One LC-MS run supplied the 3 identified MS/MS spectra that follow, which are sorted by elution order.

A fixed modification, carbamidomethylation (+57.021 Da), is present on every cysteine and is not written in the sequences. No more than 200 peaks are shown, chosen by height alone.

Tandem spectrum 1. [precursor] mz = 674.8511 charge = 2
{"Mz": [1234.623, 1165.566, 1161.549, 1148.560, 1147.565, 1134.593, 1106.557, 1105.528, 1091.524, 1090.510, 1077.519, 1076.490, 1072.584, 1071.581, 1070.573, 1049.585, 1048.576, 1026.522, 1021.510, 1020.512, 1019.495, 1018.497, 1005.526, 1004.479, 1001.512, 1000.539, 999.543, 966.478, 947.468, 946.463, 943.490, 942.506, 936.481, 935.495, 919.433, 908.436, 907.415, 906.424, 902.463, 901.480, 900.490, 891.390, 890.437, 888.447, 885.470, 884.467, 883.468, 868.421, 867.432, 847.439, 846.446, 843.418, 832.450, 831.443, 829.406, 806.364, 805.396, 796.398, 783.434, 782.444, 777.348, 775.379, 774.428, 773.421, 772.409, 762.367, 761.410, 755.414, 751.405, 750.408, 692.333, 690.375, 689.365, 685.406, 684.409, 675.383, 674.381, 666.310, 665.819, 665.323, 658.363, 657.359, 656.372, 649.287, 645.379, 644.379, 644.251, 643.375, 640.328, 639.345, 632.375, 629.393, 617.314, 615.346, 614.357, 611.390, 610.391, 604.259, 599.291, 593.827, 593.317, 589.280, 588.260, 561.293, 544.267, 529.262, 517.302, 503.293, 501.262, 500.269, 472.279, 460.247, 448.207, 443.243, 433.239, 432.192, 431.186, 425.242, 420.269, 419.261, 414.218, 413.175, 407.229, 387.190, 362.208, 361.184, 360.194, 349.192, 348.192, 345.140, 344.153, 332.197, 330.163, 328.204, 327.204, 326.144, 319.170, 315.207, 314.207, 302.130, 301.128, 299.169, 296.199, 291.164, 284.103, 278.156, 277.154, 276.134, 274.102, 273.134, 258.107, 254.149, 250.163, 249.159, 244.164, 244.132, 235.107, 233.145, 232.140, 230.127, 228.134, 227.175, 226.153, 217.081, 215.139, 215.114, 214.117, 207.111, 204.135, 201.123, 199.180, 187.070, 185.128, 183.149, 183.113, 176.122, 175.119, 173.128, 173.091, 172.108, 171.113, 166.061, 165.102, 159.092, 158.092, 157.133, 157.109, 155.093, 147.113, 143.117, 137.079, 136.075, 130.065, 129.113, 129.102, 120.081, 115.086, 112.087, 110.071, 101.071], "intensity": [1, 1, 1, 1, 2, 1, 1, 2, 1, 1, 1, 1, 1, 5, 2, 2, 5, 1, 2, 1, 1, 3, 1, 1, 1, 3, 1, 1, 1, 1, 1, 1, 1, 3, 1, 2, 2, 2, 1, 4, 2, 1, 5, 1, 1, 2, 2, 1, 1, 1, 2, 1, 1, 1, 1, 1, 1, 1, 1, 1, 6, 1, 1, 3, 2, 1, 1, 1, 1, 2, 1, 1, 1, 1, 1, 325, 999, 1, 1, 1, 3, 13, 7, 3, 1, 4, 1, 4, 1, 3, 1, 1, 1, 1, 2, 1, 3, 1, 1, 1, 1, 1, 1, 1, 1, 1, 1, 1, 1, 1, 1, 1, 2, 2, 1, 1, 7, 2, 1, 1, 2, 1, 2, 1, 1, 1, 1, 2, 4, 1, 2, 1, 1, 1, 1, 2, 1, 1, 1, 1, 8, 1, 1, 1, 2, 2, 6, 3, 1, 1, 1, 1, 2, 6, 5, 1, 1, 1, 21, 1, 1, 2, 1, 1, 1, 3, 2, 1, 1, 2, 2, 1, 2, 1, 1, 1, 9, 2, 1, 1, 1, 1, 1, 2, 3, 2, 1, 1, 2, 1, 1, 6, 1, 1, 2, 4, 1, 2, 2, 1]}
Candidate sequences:
  YHIGQPFVYPK (90%)
Matched intensity: 4% | Neutral mass: 1347.688 Da
Peak annotations:
147.113 → y1+
244.164 → y2+
407.229 → y3+
750.408 → y6+
935.495 → y8+
1048.576 → y9+
593.317 → y10++
301.128 → b2+
414.218 → b3+
599.291 → b5+
843.418 → b7+
1105.528 → b9+
129.102 → y1-H2O+
226.153 → y2-H2O+
544.267 → b9-H2O++
273.134 → a2+
101.071 → immonium Q
110.071 → immonium H
120.081 → immonium F
136.075 → immonium Y
137.079 → immonium Y iso1
302.130 → b2+ iso1
751.405 → y6+ iso1
1049.585 → y9+ iso1
Likely also present: VTAEDAAWSIQR [z=2] - y1+ 175.119, b2+ 201.123, y4+ 503.293, y5+ 689.365, y7+ 831.443, y8+ 946.463

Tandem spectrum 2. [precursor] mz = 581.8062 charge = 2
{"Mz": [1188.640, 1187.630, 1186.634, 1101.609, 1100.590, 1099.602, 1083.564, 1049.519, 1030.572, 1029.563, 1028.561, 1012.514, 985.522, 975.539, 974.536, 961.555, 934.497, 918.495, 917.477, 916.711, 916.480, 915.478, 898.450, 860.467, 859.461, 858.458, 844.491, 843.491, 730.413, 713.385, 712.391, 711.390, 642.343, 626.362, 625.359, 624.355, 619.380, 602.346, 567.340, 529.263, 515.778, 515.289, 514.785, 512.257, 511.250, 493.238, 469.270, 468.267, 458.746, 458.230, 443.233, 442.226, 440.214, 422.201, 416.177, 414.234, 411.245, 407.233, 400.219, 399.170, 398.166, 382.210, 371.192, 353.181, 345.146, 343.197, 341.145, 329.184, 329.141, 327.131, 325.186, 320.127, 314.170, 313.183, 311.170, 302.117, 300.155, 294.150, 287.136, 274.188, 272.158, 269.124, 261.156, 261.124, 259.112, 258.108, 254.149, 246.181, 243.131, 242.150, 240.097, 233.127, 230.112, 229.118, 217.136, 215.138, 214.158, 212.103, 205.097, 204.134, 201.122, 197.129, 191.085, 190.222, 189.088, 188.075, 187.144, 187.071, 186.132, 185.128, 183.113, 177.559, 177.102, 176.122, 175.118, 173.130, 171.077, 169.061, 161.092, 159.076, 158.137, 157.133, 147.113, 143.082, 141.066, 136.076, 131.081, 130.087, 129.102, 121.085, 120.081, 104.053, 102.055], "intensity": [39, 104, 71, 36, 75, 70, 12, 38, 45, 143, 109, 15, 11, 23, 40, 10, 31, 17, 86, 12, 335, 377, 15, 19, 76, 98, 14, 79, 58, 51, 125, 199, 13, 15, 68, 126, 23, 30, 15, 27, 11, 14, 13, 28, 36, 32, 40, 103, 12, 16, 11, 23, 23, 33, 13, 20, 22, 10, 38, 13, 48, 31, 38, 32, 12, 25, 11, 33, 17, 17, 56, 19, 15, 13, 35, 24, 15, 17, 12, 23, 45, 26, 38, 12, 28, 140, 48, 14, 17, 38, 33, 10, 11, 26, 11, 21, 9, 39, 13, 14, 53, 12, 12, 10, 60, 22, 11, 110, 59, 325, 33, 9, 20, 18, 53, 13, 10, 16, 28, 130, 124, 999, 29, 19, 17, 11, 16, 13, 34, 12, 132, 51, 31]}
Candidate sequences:
  TSMLQDLIGGK (90%)
Matched intensity: 9% | Neutral mass: 1161.598 Da
Peak annotations:
147.113 → y1+
204.134 → y2+
261.156 → y3+
602.346 → y6+
730.413 → y7+
843.491 → y8+
974.536 → y9+
189.088 → b2+
320.127 → b3+
129.102 → y1-H2O+
130.087 → y1-NH3+
713.385 → y7-NH3+
171.077 → b2-H2O+
302.117 → b3-H2O+
161.092 → a2+
104.053 → immonium M
844.491 → y8+ iso1
975.539 → y9+ iso1
Likely also present: AIEGALSALGFSGVGHVR [z=3] - y1+ 175.118, b2+ 185.128, y2+ 274.188, b3+ 314.170, b4+ 371.192, y3+ 411.245, y4+ 468.267, y5+ 567.340, y6+ 624.355, b7+ 642.343, y7+ 711.390, y8+ 858.458, y9+ 915.478, y10+ 1028.561, y11+ 1099.602, y12+ 1186.634

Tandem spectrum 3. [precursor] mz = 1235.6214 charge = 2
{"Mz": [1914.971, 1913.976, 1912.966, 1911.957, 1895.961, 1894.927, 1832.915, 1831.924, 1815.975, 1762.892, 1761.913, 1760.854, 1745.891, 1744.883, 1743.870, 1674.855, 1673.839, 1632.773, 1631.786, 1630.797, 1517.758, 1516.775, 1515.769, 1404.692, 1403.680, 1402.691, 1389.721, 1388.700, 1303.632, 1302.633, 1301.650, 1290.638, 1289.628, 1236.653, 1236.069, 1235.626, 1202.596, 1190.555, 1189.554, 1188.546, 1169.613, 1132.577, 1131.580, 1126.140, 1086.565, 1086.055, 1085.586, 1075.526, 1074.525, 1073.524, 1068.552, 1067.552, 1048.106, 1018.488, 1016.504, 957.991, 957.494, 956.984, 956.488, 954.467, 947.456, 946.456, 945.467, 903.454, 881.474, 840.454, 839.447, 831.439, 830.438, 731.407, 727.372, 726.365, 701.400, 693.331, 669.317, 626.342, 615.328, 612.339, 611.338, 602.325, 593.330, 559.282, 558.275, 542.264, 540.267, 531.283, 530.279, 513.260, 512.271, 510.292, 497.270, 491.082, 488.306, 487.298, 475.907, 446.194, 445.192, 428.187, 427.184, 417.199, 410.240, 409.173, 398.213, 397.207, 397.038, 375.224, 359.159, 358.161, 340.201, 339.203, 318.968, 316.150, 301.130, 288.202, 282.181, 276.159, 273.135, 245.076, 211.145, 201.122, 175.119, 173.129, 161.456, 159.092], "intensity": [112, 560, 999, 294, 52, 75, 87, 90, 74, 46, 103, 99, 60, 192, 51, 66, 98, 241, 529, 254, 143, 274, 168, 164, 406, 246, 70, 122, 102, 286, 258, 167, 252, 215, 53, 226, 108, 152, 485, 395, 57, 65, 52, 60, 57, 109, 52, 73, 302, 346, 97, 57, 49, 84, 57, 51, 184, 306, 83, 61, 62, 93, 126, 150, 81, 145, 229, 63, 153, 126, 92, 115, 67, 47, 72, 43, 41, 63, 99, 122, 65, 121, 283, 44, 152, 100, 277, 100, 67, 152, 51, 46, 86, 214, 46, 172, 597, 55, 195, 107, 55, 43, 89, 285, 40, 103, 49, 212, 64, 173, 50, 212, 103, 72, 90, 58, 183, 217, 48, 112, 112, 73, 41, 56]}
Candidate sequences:
  NWPLQASGDLVSALDGDWGIVEK (90%)
Matched intensity: 12% | Neutral mass: 2469.228 Da
Peak annotations:
276.159 → y2+
375.224 → y3+
731.407 → y6+
903.454 → y8+
1018.488 → y9+
1131.580 → y10+
1202.596 → y11+
1289.628 → y12+
1388.700 → y13+
1673.839 → y16+
1760.854 → y17+
1831.924 → y18+
301.130 → b2+
1743.870 → y17-NH3+
1169.613 → y22-H2O++
693.331 → b6-NH3+
273.135 → a2+
159.092 → immonium W
1132.577 → y10+ iso1
1290.638 → y12+ iso1
1674.855 → y16+ iso1
1832.915 → y18+ iso1

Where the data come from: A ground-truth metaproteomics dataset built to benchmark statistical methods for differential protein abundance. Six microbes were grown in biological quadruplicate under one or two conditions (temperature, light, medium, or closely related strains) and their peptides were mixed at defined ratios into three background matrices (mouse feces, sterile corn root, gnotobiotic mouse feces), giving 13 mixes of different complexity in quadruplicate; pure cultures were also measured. The digest was prepared with trypsin. Acquisition: HCD on Orbitrap Exploris 480.